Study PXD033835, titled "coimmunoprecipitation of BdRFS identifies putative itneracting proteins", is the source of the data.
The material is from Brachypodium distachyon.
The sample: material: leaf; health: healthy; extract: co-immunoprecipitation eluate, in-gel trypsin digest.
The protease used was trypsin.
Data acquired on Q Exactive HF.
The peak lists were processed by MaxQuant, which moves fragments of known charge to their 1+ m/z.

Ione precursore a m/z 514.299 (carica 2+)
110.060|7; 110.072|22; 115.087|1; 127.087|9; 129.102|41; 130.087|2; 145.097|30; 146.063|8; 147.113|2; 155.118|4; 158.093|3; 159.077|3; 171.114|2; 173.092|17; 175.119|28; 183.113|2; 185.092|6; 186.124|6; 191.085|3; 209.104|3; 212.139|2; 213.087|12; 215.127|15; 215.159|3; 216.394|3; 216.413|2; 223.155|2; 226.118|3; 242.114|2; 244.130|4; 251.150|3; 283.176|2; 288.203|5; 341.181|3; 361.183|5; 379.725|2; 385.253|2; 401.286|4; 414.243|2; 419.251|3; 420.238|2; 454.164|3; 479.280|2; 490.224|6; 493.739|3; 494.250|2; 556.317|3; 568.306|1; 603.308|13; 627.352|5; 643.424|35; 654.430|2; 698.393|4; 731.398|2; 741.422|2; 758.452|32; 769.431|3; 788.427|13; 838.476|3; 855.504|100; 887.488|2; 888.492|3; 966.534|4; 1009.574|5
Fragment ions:
175.119	y1 +R
288.203	y2 +I
401.286	y3 +L
643.424	y5 +KN
758.452	y6 +D
379.725	y6^2
855.504	y7 +P
173.092	b2 +AT
158.093	y1-NH3
741.422	y6-NH3
838.476	y7-NH3
419.251	y7-H2O^2
145.097	a2
185.092	internal-PD-CO
213.087	internal-PD
244.130	internal-DK
341.181	internal-PDK
568.306	internal-PDKNL
Sequence: ATPDKNLIR
Estimated confidence: 99%
Lower-ranked matches: none close
Modified residues: none
Bond coverage: 6 of 8
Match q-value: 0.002
Protein match: Sedoheptulose-1,7-bisphosphatase, chloroplastic (LOC100828873, I1HTG2)
Protein's organism: Brachypodium distachyon
Observed mass: 1026.583 Da
Order not shown by the fragments: A1-T2, K5-N6